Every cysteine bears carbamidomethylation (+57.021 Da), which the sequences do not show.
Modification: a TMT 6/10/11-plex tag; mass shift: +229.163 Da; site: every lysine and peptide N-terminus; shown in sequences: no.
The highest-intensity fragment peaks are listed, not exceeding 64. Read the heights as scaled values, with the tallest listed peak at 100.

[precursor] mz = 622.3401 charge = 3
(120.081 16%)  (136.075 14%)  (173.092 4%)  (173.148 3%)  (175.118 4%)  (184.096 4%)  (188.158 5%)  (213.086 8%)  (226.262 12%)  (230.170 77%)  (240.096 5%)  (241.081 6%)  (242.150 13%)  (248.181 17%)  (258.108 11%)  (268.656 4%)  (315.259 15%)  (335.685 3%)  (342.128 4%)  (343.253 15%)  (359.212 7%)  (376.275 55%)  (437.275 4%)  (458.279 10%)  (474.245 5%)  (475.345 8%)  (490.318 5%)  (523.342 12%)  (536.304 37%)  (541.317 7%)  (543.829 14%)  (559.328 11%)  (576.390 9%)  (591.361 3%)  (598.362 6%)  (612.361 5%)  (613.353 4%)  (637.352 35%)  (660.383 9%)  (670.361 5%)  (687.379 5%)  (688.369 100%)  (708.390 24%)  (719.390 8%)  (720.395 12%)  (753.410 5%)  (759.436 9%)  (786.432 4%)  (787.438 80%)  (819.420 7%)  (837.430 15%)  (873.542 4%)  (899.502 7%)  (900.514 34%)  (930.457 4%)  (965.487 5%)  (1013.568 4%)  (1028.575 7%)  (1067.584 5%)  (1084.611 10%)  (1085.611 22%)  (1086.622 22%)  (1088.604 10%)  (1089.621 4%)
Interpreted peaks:
688.369	b4
787.438	b5
230.170	intact tag
376.275	y1
536.304	y2
637.352	y3
900.514	b6
708.390	y4
837.430	y5
242.150	internal-LQ
258.108	internal-QE
559.328	b3
458.279	b2
819.420	y5-H2O
359.212	b1
541.317	b3-H2O
1028.575	b7
474.245	y6-H2O^2+
965.487	y6
240.096	internal-QE-H2O
670.361	b4-H2O
173.092	internal-AT
268.656	y2^2+
Putative peptide: EVTEVLQEATCK - 99%
Modified residues: only the fixed ones; Calculated mass: 1864.0018 Da; Explained intensity: 62%; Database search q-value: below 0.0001; Protein: Centrosome-associated protein 350 (CEP350, Q5VT06); Location: 1422-1433; Organism: Homo sapiens; Observed mass: 1863.998 Da

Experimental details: Sampled organism(s): Homo sapiens. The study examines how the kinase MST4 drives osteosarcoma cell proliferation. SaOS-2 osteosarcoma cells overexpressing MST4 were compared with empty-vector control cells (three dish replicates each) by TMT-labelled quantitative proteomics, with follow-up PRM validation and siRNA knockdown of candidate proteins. The sample: strain: SaOS-2; material: osteosarcoma cells; tmt mix: MST4 overexpression and empty vector control, three replicates each. The digesting enzyme was trypsin. MS2 spectra: HCD, acquired on Orbitrap Fusion.